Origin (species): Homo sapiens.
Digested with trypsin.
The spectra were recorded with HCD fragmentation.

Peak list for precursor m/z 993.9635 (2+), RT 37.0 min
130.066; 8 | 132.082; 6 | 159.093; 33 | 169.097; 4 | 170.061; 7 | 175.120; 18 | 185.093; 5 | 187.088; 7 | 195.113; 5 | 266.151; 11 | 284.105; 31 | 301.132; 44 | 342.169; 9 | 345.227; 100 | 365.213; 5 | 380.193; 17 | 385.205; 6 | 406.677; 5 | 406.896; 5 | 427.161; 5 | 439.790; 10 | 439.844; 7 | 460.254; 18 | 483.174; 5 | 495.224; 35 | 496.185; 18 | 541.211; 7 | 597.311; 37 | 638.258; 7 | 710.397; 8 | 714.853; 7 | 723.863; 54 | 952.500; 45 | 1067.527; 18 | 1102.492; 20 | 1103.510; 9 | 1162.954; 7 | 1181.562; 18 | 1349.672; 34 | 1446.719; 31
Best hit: (-17.03)-QEWNPPANDNQLHDGLR
How sure: 99%
Modifications: cyclisation to pyroglutamate on the N-terminus | Chemical formula: C85H123N27O29 | Precursor error: +7.3 ppm | Share of listed intensity explained: 77% | Cleavages seen: 11 of 16 | From protein: Biorientation of chromosomes in cell division protein 1-like 2 (BOD1L2, Q8IYS8) | Taxon: Homo sapiens | Order taken from the database: Q1-W3, P6-A7, N10-Q11, G15-L16
Assignments:
imm W	159.093
int(PA)	169.097
y1	175.120
int(PP)	195.113
int(PPA)	266.151
int(WN)	301.132
y3	345.227
int(NPPA)	380.193
b3	427.161
y4	460.254
int(PPAND)	495.224
b4	541.211
y5	597.311
b5	638.258
y6	710.397
y13-18^2	714.853
y13^2	723.863
y8	952.500
y9	1067.527
y10	1181.562
y12	1349.672
y13	1446.719